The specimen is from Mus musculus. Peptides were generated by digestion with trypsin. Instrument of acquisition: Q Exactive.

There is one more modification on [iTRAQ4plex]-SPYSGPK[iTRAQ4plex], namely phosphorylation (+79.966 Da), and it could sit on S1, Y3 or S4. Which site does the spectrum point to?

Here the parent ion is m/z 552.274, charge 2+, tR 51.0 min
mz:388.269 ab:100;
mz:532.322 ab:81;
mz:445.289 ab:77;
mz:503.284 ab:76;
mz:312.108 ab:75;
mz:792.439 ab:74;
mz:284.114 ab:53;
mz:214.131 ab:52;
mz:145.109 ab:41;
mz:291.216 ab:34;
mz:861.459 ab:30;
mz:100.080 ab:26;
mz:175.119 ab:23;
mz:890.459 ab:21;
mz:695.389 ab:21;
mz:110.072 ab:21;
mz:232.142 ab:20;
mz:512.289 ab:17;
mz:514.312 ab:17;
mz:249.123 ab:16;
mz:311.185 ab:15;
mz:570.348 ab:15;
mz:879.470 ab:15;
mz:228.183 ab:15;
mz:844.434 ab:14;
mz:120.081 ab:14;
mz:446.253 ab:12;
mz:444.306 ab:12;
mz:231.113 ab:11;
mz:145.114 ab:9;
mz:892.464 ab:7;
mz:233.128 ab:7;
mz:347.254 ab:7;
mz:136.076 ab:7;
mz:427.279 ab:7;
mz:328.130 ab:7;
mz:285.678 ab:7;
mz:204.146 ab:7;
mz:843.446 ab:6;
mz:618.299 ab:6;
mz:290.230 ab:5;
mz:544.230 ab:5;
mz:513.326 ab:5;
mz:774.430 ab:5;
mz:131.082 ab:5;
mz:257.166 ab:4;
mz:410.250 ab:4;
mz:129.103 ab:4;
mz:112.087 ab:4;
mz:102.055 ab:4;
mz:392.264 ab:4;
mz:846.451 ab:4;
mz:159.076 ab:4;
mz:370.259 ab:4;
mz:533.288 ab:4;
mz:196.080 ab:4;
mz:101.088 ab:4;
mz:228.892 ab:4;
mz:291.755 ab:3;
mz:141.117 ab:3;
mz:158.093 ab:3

The site turns out to be S1: [iTRAQ4plex]-S[Phospho]PYSGPK[iTRAQ4plex]. Compatible with b1+ at 312.108, y5+ at 695.389 and y6+ at 792.439: S1. Not compatible: Y3. b1+ at 312.108, y4+ at 532.322 and y6+ at 792.439: consistent with S1, not with S4.

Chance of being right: 0.99
Fragment assignments: imm Y at 136.076; intact tag at 145.109; a1+ at 284.114; y1+ at 291.216; b2-H3PO4+ at 311.185; b1+ at 312.108; y2-H2O+ at 370.259; y2+ at 388.269; y3-H2O+ at 427.279; y3+ at 445.289; precursor-H3PO4++ at 503.284; y4-H2O+ at 514.312; y4+ at 532.322; a3+ at 544.230; b5-H3PO4+ at 618.299; y5+ at 695.389; y6-H2O+ at 774.430; y6+ at 792.439